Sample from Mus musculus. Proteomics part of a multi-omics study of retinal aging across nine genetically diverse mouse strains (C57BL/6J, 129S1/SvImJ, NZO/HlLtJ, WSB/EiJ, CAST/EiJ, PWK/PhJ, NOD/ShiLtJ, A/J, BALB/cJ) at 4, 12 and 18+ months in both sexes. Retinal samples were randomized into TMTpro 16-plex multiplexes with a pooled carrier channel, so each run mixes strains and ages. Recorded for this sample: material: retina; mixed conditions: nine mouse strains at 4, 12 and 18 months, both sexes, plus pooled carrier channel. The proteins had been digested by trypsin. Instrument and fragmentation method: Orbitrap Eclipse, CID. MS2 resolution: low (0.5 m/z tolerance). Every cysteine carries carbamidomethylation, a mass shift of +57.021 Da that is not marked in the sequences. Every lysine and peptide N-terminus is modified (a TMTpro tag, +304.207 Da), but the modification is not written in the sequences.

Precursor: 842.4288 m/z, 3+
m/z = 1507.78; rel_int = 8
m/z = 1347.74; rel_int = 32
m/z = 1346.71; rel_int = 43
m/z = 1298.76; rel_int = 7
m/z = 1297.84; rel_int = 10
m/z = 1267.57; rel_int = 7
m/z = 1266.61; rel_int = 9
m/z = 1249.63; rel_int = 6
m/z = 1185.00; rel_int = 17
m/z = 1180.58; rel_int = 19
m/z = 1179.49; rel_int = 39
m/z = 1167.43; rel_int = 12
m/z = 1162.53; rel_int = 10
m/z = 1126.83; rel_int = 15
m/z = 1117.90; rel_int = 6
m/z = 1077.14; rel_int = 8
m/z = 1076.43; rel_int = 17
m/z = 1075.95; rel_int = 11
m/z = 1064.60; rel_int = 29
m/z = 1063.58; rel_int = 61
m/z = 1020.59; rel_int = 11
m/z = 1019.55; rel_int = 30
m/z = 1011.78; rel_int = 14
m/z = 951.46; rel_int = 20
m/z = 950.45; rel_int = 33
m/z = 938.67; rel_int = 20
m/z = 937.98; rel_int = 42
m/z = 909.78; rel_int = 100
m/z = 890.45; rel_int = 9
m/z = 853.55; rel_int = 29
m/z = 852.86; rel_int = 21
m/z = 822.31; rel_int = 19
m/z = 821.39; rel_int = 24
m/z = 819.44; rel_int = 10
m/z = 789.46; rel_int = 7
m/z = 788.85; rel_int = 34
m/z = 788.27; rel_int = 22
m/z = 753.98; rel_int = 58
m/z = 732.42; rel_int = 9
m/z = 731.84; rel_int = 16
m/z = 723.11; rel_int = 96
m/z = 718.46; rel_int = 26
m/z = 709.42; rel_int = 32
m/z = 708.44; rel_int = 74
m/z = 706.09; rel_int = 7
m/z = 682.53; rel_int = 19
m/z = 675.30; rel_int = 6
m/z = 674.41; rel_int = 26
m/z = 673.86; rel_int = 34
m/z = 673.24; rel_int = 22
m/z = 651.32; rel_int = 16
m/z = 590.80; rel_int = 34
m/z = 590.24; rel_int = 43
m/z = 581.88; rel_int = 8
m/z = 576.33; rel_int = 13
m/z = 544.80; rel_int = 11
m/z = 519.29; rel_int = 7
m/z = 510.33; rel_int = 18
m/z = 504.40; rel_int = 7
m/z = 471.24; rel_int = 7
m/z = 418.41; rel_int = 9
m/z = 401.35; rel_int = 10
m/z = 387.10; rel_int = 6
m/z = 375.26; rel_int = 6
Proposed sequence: HEFTAECPSVLELGFETVR, confident, 99%
Calculated monoisotopic mass: 2524.2593 Da | Mass error: +2.1 ppm | Cleavages seen: 15 of 18 | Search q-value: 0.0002 | Protein's organism: Mus musculus | Order not shown by the fragments: H1-F3, V18-R19
Fragment annotation:
909.78 b13²⁺
723.11 b10-H2O²⁺
708.44 y6
1063.58 y9
753.98 y13²⁺
590.24 b7²⁺
1346.71 y12
937.98 b14²⁺
1179.49 b7
673.86 y12²⁺
788.85 b11²⁺
950.45 y8
1347.74 y12 iso1
709.42 y6 iso1
1019.55 b6
1064.60 y9 iso1
718.46 b3
821.39 y7
852.86 b12²⁺
951.46 y8 iso1
682.53 b9²⁺
1180.58 b7 iso1
510.33 b6²⁺
1076.43 b16²⁺
731.84 b10²⁺
651.32 y5
1126.83 b17²⁺
1011.78 b15²⁺
1020.59 b6 iso1
1162.53 y10 or b7-NH3
819.44 b4
890.45 b5
581.88 y10²⁺
504.40 y4
1249.63 y11
375.26 y3